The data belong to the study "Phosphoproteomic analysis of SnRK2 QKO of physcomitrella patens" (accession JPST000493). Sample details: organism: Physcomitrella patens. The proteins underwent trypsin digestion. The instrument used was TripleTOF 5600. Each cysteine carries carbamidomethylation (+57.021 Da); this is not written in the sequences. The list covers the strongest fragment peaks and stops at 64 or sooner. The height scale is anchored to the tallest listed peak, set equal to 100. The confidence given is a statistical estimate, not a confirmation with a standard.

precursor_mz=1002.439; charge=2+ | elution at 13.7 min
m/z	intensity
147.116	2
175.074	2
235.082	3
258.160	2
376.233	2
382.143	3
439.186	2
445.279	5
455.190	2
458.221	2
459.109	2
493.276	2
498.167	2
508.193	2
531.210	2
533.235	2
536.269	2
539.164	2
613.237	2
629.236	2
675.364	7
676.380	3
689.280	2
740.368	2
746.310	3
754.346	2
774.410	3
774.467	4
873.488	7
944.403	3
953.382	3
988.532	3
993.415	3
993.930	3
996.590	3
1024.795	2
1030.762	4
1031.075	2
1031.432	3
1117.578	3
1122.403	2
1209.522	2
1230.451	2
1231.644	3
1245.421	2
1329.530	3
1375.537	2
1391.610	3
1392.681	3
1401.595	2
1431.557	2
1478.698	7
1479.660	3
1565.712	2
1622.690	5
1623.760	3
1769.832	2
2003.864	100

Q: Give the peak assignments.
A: 445.28: y(4) | 675.36: y(6) | 873.49: y(8) | 988.53: y(9) | 1117.58: y(10) | 1478.70: y(13) | 1565.71: y(14) | 1769.83: y(16) | 382.14: b(3) | 613.24: b(6) | 1230.45: b(11) | 1329.53: b(12) | 508.19: b(5)-H2O | 993.42: precursor-H2O++ | 993.93: precursor-NH3++ | 2003.86: precursor

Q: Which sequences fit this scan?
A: SM[+15.9949]FGSSCNEDVVTEQVAK 0.99

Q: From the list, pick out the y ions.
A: y4, y6, y8, y9, y10, y13, y14 and y16.

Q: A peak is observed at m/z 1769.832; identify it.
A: It is y(16) at m/z 1769.832: the last 16 residues (FGSSCNEDVVTEQVAK), charge 1+.

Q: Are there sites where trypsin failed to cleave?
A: Zero missed sites.

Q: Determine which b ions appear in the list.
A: b3, b6, b11 and b12.